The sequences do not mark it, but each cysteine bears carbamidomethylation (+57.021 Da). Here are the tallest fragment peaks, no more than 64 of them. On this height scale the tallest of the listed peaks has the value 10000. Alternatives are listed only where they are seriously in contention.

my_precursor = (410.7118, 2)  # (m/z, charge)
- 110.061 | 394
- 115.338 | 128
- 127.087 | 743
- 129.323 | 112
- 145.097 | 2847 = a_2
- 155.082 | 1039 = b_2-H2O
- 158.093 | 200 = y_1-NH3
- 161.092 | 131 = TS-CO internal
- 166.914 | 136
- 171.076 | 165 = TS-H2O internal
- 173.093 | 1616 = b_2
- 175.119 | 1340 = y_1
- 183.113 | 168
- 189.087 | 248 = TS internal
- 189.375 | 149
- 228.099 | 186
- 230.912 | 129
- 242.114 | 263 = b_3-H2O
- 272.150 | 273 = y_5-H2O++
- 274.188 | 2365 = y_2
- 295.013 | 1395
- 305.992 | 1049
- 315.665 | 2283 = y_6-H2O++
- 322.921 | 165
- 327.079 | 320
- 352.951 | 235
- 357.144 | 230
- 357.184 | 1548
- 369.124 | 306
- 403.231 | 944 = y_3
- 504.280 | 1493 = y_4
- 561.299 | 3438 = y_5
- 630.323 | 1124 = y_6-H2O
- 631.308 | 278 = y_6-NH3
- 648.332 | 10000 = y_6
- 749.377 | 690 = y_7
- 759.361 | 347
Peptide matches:
1. ATSGTEVR [0.99]
Formula: C32H57N11O14
Monoisotopic mass: 819.4086 Da
Matched intensity: 80%
Bonds covered: 7 of 7
Species: Homo sapiens

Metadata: Sample species: Homo sapiens. Fragmentation: HCD.